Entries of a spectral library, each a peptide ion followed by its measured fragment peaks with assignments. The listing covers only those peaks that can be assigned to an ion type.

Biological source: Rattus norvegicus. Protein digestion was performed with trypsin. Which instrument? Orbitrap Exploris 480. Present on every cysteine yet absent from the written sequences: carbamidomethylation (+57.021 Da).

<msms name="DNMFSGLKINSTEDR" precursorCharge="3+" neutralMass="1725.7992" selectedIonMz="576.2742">
<ms2>
<p mz="120.081" intensity="100" annotation="imm(F)"/>
<p mz="175.119" intensity="57" annotation="y_1"/>
<p mz="202.082" intensity="13" annotation="a_2"/>
<p mz="230.077" intensity="64" annotation="b_2"/>
<p mz="258.145" intensity="6" annotation="int SGL"/>
<p mz="290.146" intensity="10" annotation="y_2"/>
<p mz="344.091" intensity="11" annotation="b_3-NH3"/>
<p mz="361.118" intensity="6" annotation="b_3"/>
<p mz="607.268" intensity="15" annotation="y_5"/>
<p mz="721.310" intensity="39" annotation="y_6"/>
<p mz="834.393" intensity="43" annotation="y_7"/>
<p mz="962.491" intensity="37" annotation="y_8"/>
<p mz="1201.625" intensity="6" annotation="y_11-H2O"/>
<p mz="1219.625" intensity="18" annotation="y_11"/>
<p mz="1366.697" intensity="18" annotation="y_12"/>
<p mz="1497.736" intensity="9" annotation="y_13"/>
</ms2>
</msms>
ID confidence: 99%

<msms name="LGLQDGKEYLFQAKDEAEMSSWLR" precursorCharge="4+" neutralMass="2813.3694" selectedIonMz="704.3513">
<ms2>
<p mz="120.081" intensity="100" annotation="imm(F)"/>
<p mz="136.076" intensity="54" annotation="imm(Y)"/>
<p mz="143.118" intensity="17" annotation="a_2"/>
<p mz="159.092" intensity="37" annotation="imm(W)"/>
<p mz="171.113" intensity="18" annotation="b_2"/>
<p mz="175.119" intensity="34" annotation="y_1"/>
<p mz="288.203" intensity="9" annotation="y_2"/>
<p mz="474.282" intensity="18" annotation="y_3"/>
<p mz="527.284" intensity="6" annotation="b_5"/>
<p mz="561.315" intensity="27" annotation="y_4"/>
<p mz="648.346" intensity="61" annotation="y_5"/>
<p mz="766.858" intensity="6" annotation="y_13-H2O++"/>
<p mz="779.387" intensity="33" annotation="y_6"/>
<p mz="841.437" intensity="10" annotation="b_8"/>
<p mz="908.431" intensity="11" annotation="y_7"/>
<p mz="976.511" intensity="6" annotation="a_9"/>
<p mz="979.467" intensity="9" annotation="y_8"/>
<p mz="1004.503" intensity="13" annotation="b_9"/>
<p mz="1108.518" intensity="8" annotation="y_9"/>
<p mz="1117.587" intensity="7" annotation="b_10"/>
<p mz="1223.533" intensity="17" annotation="y_10"/>
<p mz="1351.638" intensity="6" annotation="y_11"/>
<p mz="1422.668" intensity="11" annotation="y_12"/>
</ms2>
</msms>
ID confidence: 99%

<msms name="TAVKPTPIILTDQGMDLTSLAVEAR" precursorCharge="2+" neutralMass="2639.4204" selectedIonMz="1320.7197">
<ms2>
<p mz="145.097" intensity="20" annotation="a_2"/>
<p mz="173.092" intensity="82" annotation="b_2"/>
<p mz="175.119" intensity="25" annotation="y_1"/>
<p mz="185.128" intensity="9" annotation="int LA"/>
<p mz="199.108" intensity="17" annotation="int PT"/>
<p mz="228.171" intensity="72" annotation="int VK"/>
<p mz="246.157" intensity="30" annotation="y_2"/>
<p mz="272.161" intensity="41" annotation="b_3"/>
<p mz="324.229" intensity="25" annotation="int PII"/>
<p mz="327.203" intensity="22" annotation="int KPT"/>
<p mz="375.199" intensity="18" annotation="y_3"/>
<p mz="409.245" intensity="16" annotation="int PTPI"/>
<p mz="474.269" intensity="11" annotation="y_4"/>
<p mz="497.309" intensity="18" annotation="b_5"/>
<p mz="522.327" intensity="15" annotation="int PTPII"/>
<p mz="545.303" intensity="17" annotation="y_5"/>
<p mz="598.356" intensity="28" annotation="b_6"/>
<p mz="745.423" intensity="14" annotation="y_7"/>
<p mz="846.471" intensity="22" annotation="y_8"/>
<p mz="921.579" intensity="18" annotation="b_9"/>
<p mz="959.550" intensity="49" annotation="y_9"/>
<p mz="1022.043" intensity="10" annotation="y_19++"/>
<p mz="1022.545" intensity="17" annotation="y_19++ M+1"/>
<p mz="1034.662" intensity="12" annotation="b_10"/>
<p mz="1074.580" intensity="9" annotation="y_10"/>
<p mz="1185.141" intensity="33" annotation="y_22++"/>
<p mz="1185.643" intensity="60" annotation="y_22++ M+1"/>
<p mz="1250.738" intensity="29" annotation="b_12"/>
<p mz="1262.646" intensity="24" annotation="y_12"/>
<p mz="1311.716" intensity="17" annotation="prec-H2O++"/>
<p mz="1373.684" intensity="20" annotation="y_13-NH3"/>
<p mz="1390.695" intensity="54" annotation="y_13"/>
<p mz="1505.728" intensity="30" annotation="y_14"/>
<p mz="1606.767" intensity="63" annotation="y_15"/>
<p mz="1719.860" intensity="65" annotation="y_16"/>
<p mz="1832.959" intensity="37" annotation="y_17"/>
<p mz="2043.077" intensity="78" annotation="y_19"/>
<p mz="2241.184" intensity="100" annotation="y_21"/>
</ms2>
</msms>
ID confidence: 99%

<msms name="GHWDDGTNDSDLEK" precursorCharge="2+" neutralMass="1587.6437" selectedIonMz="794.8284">
<ms2>
<p mz="129.102" intensity="74" annotation="y_1-H2O"/>
<p mz="147.113" intensity="17" annotation="y_1"/>
<p mz="159.092" intensity="4" annotation="imm(W)"/>
<p mz="167.093" intensity="33" annotation="a_2"/>
<p mz="195.088" intensity="100" annotation="b_2"/>
<p mz="215.139" intensity="2" annotation="int LE-CO"/>
<p mz="243.134" intensity="2" annotation="int LE"/>
<p mz="258.145" intensity="12" annotation="y_2-H2O"/>
<p mz="276.155" intensity="12" annotation="y_2"/>
<p mz="381.167" intensity="13" annotation="b_3"/>
<p mz="389.239" intensity="11" annotation="y_3"/>
<p mz="432.138" intensity="2" annotation="int NDSD"/>
<p mz="496.193" intensity="6" annotation="b_4"/>
<p mz="591.298" intensity="12" annotation="y_5"/>
<p mz="611.220" intensity="5" annotation="b_5"/>
<p mz="706.326" intensity="4" annotation="y_6"/>
<p mz="766.317" intensity="3" annotation="y_13++"/>
<p mz="921.411" intensity="3" annotation="y_8"/>
<p mz="978.437" intensity="13" annotation="y_9"/>
<p mz="1093.464" intensity="10" annotation="y_10"/>
<p mz="1200.418" intensity="9" annotation="b_11"/>
<p mz="1394.571" intensity="26" annotation="y_12"/>
</ms2>
</msms>
ID confidence: 99%